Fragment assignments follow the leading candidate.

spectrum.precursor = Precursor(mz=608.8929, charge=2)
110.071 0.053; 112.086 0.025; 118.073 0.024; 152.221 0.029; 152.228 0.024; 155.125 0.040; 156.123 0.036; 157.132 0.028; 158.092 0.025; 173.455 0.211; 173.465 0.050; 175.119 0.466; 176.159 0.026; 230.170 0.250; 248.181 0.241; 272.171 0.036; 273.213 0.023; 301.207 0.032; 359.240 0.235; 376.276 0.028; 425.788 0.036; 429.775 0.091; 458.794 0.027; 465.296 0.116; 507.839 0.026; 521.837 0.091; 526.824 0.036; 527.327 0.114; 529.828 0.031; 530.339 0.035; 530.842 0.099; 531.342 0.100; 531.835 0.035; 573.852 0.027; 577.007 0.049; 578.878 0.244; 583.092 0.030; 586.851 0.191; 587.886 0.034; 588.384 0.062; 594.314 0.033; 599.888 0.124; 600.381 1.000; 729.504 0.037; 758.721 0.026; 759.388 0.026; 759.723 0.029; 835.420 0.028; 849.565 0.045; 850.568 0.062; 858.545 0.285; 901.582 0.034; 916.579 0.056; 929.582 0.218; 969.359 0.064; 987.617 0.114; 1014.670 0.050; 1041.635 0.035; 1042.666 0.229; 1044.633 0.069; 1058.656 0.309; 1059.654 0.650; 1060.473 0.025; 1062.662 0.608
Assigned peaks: 175.119: y1, 359.240: y3, 916.579: y6, 458.794: y6^2, 301.207: b1, 729.504: b3, 858.545: b4, 429.775: b4^2, 929.582: b5, 465.296: b5^2, 1042.666: b6, 521.837: b6^2, 158.092: y1-NH3, 273.213: a1, 901.582: a5, 1014.670: a6, 599.888: p-H2O^2, 600.381: p-NH3^2, 112.086: immonium R-NH3, 230.170: cleaved tag
Candidate: [TMT6plex]-AK[TMT6plex]AEAIR (tentative)
Precursor neutral mass: 1215.771 Da

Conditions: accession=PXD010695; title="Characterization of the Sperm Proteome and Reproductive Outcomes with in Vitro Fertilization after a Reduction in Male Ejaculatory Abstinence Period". In terms of species, the sample is from Homo sapiens. Recorded for this sample: material: sperm from semen; clinical group: normal. Protease: trypsin. Run on Orbitrap Fusion, fragmented with HCD.